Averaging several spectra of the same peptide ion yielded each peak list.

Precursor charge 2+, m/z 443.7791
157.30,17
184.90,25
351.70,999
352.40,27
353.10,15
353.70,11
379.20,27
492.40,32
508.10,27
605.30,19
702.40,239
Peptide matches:
* AIPLLFGR, probability 99%
Explained intensity: 94%
Cleavages seen: 3 of 7
Protein: 2-methylcitrate dehydratase (prpD, P77243)
Position in protein: 353-360
Species: Escherichia coli
Order taken from the database: A1-I2, P3-L4, F6-R8
Matched peaks:
184.90	b2
351.70	y6 2+
379.20	y3
492.40	y4
508.10	b5
702.40	y6

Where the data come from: Sample organism: Escherichia coli. Ion dissociation was performed by CID. Fragments were measured at unit resolution, so match them within 0.5 m/z.